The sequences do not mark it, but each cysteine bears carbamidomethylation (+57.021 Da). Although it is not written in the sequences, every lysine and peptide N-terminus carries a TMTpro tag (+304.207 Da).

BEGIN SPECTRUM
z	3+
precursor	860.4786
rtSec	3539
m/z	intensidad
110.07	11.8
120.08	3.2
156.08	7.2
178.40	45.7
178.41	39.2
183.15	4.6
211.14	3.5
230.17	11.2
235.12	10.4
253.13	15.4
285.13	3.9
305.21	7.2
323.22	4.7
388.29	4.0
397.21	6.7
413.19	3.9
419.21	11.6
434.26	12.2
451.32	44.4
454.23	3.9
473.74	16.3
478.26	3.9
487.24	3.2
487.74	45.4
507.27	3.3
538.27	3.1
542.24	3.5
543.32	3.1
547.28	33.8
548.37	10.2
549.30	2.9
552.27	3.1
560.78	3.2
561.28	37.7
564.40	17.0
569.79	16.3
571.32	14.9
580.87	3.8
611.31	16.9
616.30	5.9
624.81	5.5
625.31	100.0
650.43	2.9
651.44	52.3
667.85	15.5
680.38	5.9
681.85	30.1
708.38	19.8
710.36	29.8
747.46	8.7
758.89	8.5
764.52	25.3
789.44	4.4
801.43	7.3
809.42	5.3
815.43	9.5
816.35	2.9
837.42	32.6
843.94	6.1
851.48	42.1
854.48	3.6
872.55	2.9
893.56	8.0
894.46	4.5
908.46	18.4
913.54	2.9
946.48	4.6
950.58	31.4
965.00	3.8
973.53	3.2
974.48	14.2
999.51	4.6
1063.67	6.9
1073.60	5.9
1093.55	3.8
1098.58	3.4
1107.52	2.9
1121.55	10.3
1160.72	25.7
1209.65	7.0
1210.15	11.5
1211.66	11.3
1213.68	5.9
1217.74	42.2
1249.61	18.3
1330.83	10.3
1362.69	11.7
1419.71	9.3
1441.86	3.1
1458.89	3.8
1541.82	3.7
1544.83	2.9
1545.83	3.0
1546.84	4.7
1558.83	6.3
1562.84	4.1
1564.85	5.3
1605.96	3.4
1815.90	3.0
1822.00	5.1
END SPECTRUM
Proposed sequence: EHHEHFQIGPLGEISLK (99%)
Modified residues: only the fixed ones; Chemical formula: C105[13C]14H185N27[15N]4O32; Theoretical neutral mass: 2578.4153 Da; Precursor error: -0.5 ppm; Residues the ladder does not order: none
Explained peaks:
110.07	immonium H
120.08	immonium F
183.15	int. PL-CO
211.14	int. PL
285.13	int. HF
305.21	intact tag
397.21	int. PLGE
413.19	int. HFQ
419.21	b4++
434.26	b1
451.32	y1
487.74	b5++
542.24	int. EHFQ
543.32	a2
552.27	b6-H2O++
561.28	b6++
564.40	y2
571.32	b2
580.87	y8++
616.30	b7-H2O++
625.31	b7++
651.44	y3
680.38	a3
681.85	b8++
708.38	b3
710.36	b9++
758.89	b10++
764.52	y4
809.42	a4
815.43	b11++
837.42	b4
843.94	b12++
854.48	parent-H2O+++
893.56	y5
908.46	b13++
946.48	a5
950.58	y6
965.00	b14++
974.48	b5
999.51	b15-H2O++
1063.67	y7
1073.60	y16++
1093.55	a6
1121.55	b6
1160.72	y8
1217.74	y9
1249.61	b7
1330.83	y10
1362.69	b8
1419.71	b9
1441.86	y11-NH3
1458.89	y11
1605.96	y12
1815.90	b13

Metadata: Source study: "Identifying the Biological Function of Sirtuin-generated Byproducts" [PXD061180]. The material is from Homo sapiens. Experimental condition: strain: HCT116; material: cell lysate; extract: soluble fraction after 48-58 °C heat gradient; multiplexed treatments: water control, O-acetyl-ADP-ribose, ADP-ribose, nicotinamide, NAD, AMP (1 mM each). The digest was prepared with trypsin. Recorded with HCD fragmentation (instrument: Orbitrap Fusion Lumos).